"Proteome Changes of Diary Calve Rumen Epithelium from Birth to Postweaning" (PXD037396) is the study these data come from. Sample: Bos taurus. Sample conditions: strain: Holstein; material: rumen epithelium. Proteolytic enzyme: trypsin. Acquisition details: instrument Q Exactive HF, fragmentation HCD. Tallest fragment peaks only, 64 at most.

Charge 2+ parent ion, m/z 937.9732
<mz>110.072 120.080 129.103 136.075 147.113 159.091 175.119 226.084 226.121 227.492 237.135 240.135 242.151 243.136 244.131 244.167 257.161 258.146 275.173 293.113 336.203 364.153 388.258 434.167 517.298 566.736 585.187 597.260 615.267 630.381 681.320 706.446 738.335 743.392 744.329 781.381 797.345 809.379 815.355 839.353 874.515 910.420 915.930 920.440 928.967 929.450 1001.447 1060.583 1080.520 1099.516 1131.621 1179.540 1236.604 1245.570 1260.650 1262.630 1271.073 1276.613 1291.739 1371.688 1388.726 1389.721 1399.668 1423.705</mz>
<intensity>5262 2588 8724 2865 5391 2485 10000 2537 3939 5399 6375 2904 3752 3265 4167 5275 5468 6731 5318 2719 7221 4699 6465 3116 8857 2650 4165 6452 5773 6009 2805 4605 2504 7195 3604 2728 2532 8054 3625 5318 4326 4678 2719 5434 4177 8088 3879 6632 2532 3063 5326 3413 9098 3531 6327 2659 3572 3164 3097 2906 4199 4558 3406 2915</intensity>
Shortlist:
1) ENDKQEAWMLIELQK, probability 99%
PTMs: none
Precursor error: +4.0 ppm
Bonds covered: 11 of 14
Stretches of unproven order: E1-K4
Fragment assignments: 129.103 = y1-H2O, 147.113 = y1, 159.091 = immonium W, 226.084 = b2-H2O, 257.161 = y2-H2O, 258.146 = y2-NH3, 275.173 = y2, 388.258 = y3, 517.298 = y4, 566.736 = b9(2+), 597.260 = b5-H2O, 615.267 = b5, 630.381 = y5, 744.329 = b6, 797.345 = b7-H2O, 815.355 = b7, 874.515 = y7, 928.967 = prec-H2O(2+), 929.450 = prec-NH3(2+), 1001.447 = b8, 1060.583 = y8, 1131.621 = y9, 1245.570 = b10, 1260.650 = y10, 1371.688 = y11-NH3, 1388.726 = y11, 1389.721 = y11 M+1